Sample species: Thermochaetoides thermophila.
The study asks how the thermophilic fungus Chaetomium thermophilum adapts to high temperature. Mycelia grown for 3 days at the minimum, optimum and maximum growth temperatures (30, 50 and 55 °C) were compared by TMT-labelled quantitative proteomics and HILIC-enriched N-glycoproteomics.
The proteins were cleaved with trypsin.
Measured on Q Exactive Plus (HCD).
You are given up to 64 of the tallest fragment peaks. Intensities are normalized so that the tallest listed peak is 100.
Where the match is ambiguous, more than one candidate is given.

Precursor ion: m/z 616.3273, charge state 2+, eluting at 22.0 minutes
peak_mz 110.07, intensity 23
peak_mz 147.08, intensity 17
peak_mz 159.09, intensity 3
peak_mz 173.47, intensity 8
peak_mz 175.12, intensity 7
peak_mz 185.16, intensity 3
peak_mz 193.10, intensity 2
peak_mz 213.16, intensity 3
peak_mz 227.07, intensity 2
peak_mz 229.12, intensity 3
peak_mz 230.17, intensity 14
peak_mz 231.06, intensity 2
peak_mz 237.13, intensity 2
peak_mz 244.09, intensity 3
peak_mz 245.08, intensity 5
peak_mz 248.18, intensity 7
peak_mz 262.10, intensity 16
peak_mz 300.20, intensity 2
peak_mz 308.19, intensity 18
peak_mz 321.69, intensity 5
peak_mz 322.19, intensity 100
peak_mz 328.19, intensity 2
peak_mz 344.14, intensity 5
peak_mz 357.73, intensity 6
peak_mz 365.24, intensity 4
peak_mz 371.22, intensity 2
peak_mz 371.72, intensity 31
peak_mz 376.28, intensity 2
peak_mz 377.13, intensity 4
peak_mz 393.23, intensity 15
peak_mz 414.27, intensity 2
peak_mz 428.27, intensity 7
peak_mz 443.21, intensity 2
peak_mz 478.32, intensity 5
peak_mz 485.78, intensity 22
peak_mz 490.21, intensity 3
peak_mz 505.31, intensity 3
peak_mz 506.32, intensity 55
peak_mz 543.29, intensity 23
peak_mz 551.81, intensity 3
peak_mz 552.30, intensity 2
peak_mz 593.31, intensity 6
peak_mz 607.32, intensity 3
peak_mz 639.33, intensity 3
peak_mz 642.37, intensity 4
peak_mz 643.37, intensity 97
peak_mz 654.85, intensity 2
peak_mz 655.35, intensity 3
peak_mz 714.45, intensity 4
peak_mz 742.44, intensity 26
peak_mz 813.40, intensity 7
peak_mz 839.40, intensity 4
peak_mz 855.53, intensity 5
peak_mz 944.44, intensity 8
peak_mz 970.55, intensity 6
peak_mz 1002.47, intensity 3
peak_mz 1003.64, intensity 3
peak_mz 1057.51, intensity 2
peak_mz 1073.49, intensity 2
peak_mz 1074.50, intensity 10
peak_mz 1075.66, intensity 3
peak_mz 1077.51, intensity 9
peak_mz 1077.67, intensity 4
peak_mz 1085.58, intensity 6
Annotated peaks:
  643.37 b3
  506.32 b2
  371.72 b4++
  742.44 b4
  543.29 b7++
  110.07 Imm-H
  485.78 b6++
  147.08 y1
  262.10 y2
  393.23 b1
  230.17 whole tag
  428.27 b5++
  1085.58 b7
  970.55 b6
  855.53 b5
  478.32 a2
  344.14 LDD internal
  245.08 y2-NH3
  714.45 a4
  365.24 a1
  377.13 y3
  490.21 y4
  185.16 VL-CO internal
  229.12 LD internal
  607.32 p-H2O++
  213.16 VL internal
  244.09 y2-H2O
  328.19 VLD internal
  237.13 HV internal
  231.06 DD internal
  443.21 VLDD internal
Assignment: [TMT6plex]-YLHVLDDQ (confident, 99%)
Error: -3.8 ppm